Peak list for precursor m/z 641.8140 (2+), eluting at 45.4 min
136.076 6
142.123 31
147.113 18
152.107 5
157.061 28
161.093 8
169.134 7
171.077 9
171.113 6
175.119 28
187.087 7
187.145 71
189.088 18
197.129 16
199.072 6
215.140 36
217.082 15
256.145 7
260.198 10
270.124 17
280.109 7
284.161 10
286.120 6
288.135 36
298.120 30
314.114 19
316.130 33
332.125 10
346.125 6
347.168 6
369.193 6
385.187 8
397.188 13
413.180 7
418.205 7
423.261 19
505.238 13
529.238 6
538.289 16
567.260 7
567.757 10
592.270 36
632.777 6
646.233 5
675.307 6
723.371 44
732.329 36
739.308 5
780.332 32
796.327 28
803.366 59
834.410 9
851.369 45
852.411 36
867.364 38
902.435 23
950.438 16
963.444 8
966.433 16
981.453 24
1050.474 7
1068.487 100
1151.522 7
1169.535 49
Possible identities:
- ITSEEGQDYLK (confidence 99%)
PTMs: none
Precursor error: +3.6 ppm
Matched intensity: 38%
Bonds covered: 9 of 10
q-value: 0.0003
Precursor neutral mass: 1281.613 Da
Order not fixed by the main ion series: G6-Q7
What each peak is:
1068.487,y9
187.145,a2
1169.535,y10
723.371,y6
852.411,y7
215.140,b2
981.453,y8
423.261,y3
147.113,y1
538.289,y4
197.129,b2-H2O
284.161,b3-H2O
260.198,y2
963.444,y8-H2O
1050.474,y9-H2O
1151.522,y10-H2O
136.076,immonium Y
346.125,internal SEE

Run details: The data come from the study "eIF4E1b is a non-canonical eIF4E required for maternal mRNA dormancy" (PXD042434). The analysed material came from Danio rerio. Proteins were digested with trypsin. Fragment ions were generated by HCD.